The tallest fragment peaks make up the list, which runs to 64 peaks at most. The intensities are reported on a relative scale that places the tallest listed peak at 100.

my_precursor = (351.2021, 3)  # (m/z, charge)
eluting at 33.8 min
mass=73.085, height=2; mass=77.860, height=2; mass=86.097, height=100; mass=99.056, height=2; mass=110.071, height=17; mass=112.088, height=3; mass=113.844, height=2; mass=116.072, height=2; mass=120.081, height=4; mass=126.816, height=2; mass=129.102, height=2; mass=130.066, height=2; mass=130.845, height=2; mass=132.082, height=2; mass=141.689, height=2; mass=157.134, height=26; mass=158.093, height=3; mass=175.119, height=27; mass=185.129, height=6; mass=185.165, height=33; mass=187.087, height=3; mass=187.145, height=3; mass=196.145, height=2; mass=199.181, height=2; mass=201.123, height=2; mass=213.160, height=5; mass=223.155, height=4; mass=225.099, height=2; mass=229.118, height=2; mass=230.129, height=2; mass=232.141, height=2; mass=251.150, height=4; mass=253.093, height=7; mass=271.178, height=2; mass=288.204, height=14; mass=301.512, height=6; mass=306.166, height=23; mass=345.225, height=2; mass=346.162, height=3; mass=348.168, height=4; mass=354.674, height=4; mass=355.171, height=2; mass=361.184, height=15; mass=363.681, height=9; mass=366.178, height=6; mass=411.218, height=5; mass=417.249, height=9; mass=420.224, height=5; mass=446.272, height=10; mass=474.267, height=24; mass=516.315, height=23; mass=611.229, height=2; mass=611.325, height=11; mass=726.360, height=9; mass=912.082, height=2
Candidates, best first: {"LVIDHLADR": "confident, 99%"}
Mods: none; Elemental formula: C46H78N14O14; Theoretical neutral mass: 1050.5822 Da; Error: +2.2 ppm; Matched intensity: 75%; Cleavages seen: 6 of 8; Measured neutral mass: 1050.584 Da; Residues whose order the peaks leave open: L1-V2, A7-D8
Fragment matches:
86.097 → imm L/I
110.071 → imm H
112.088 → imm R-NH3
157.134 → int(LA-CO)
158.093 → y1-NH3
175.119 → y1
185.129 → int(LA)
185.165 → a2
201.123 → int(ID-CO)
213.160 → b2
223.155 → int(HL-CO)
225.099 → int(DH-CO)
229.118 → int(ID)
251.150 → int(HL)
253.093 → int(DH)
306.166 → y5++
354.674 → y6-H2O++
355.171 → y6-NH3++
361.184 → y3
363.681 → y6++
366.178 → int(IDH)
411.218 → y7-H2O++
420.224 → y7++
474.267 → y4
611.325 → y5
726.360 → y6

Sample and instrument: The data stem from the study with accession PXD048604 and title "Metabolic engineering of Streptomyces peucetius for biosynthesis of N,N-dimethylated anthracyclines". The sample originates from Streptomyces peucetius subsp. caesius. Digestion was done with trypsin. The measurements used Q Exactive HF as the mass spectrometer and HCD for fragmentation.